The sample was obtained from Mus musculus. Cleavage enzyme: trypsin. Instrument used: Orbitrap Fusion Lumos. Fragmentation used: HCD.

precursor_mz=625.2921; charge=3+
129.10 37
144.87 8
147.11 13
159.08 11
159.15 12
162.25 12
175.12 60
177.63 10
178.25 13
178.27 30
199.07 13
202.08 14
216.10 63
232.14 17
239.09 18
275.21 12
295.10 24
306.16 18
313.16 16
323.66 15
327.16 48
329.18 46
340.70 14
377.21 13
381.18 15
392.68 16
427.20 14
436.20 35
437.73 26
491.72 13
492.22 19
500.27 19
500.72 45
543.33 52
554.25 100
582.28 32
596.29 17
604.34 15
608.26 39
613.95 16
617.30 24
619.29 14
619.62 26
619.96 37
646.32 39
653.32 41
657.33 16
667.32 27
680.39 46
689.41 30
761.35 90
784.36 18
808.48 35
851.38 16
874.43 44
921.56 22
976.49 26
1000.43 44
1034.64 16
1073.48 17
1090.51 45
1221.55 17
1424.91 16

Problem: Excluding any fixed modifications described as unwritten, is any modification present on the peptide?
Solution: No.

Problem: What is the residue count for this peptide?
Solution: The peptide has 15 residues.

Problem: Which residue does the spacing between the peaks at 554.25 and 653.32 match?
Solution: That is a gap of 99.07, so it matches valine (V) (residue mass 99.07).

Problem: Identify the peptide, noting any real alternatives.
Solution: MREHVMSEIDNNKDR
Probability correct: 0.99

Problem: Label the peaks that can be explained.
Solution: [(175.12, "y1"), (323.66, "y5++"), (327.16, "b5++"), (381.18, "y6++"), (392.68, "b6++"), (427.20, "b7-H2O++"), (436.20, "b7++"), (437.73, "y7++"), (491.72, "b8-H2O++"), (500.72, "b8++"), (554.25, "b4"), (619.29, "p-H2O+++"), (619.62, "p-NH3+++"), (619.96, "p-NH3+++ iso1"), (646.32, "y5"), (653.32, "b5"), (761.35, "y6"), (784.36, "b6"), (874.43, "y7"), (1000.43, "b8"), (1073.48, "y9-NH3"), (1090.51, "y9"), (1221.55, "y10")]

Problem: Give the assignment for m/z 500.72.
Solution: The ion b8++ accounts for m/z 500.72: the first 8 residues (MREHVMSE), charge 2+.